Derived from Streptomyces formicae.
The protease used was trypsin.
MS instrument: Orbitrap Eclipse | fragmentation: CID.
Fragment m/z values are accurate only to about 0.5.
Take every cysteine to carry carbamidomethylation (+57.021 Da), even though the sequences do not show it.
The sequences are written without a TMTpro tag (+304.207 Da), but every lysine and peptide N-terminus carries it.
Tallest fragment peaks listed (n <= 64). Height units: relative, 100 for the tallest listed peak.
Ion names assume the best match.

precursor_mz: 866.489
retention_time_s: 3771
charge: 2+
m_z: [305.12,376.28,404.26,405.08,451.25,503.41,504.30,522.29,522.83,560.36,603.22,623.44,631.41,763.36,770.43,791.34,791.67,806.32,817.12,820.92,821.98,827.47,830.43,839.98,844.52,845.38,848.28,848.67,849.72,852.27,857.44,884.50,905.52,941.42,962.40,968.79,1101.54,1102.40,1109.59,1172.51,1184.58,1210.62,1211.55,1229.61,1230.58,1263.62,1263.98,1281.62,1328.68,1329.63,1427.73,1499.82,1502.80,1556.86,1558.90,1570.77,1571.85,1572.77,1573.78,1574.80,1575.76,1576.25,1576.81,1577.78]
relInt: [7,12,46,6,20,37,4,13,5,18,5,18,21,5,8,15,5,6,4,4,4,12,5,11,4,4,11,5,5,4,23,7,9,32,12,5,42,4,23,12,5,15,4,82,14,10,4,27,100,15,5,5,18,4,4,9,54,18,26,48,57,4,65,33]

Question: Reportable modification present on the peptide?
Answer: Modifications to report: none.

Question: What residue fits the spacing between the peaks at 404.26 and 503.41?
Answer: The observed gap, 99.15, agrees with the residue mass of valine (V), 99.07.

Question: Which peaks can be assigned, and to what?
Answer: a1 = 376.28, b1 = 404.26, b1 isotope = 405.08, y1 = 451.25, b2 = 503.41, y2 = 522.29, b3 = 560.36, y3 = 623.44, b4 = 631.41, a5 = 763.36, y4 = 770.43, b5 = 791.34, y5 = 827.47, b6-H2O = 830.43, precursor-H2O 2+ = 857.44, y6 = 884.50, b7 = 905.52, y7 = 941.42, b8 = 962.40, y8 = 1101.54, y8 isotope = 1102.40, b9 = 1109.59, y9 = 1172.51, b10 = 1210.62, y10 = 1229.61, y10 isotope = 1230.58, b11-H2O = 1263.62, b11 = 1281.62, y11 = 1328.68, y11 isotope = 1329.63

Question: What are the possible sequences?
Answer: VVGACGGGFTAK
Reliability: 99%

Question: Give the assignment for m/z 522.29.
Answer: m/z 522.29 corresponds to y2, i.e. the last 2 residues (AK), charge 1+.

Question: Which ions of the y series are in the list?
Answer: y1, y2, y3, y4, y5, y6, y7, y8, y9, y10 and y11.

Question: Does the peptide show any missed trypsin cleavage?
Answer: Count: 0.

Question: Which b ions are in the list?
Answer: b1, b2, b3, b4, b5, b7, b8, b9, b10 and b11.